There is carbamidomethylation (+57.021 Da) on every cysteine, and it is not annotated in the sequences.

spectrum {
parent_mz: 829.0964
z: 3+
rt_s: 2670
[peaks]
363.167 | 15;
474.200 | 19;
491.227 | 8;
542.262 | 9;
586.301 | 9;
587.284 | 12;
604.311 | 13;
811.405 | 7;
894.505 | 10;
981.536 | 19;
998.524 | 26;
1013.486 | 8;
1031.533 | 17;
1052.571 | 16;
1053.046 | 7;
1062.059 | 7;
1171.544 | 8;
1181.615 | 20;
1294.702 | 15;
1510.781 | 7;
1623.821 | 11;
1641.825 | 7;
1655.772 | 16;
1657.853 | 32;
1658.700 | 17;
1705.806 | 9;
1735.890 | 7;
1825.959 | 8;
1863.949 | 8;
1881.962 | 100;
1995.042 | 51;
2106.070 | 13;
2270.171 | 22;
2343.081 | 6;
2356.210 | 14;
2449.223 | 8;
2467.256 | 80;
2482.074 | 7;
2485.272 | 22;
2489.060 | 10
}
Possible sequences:
* QSFQIGSLNSEIEASSLQQYKK	0.90
Mods: none
Chemical formula: C108H173N29O38
Cleavages seen: 10 of 21
Observed mass: 2484.267 Da
Order taken from the database: Q1-S2, G6-N9, S10-E11, S16-K22
Fragment annotation: {"894.505": "y7", "981.536": "y8", "1052.571": "y9", "1181.615": "y10", "1294.702": "y11", "1510.781": "y13", "1881.962": "y17", "1995.042": "y18", "1062.059": "y19++", "2270.171": "y20", "363.167": "b3", "491.227": "b4", "604.311": "b5", "1863.949": "y17-H2O", "2106.070": "y19-NH3", "1053.046": "y19-H2O++", "474.200": "b4-NH3", "586.301": "b5-H2O", "587.284": "b5-NH3", "2485.272": "precursor"}

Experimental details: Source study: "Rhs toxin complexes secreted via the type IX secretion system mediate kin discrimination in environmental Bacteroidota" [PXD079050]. The biological source of the sample is Chryseobacterium nematophagum. Sample details: material: culture supernatant (secreted proteins); time: overnight culture; extract: TCA precipitation. The proteins underwent trypsin digestion. Instrument used: timsTOF HT.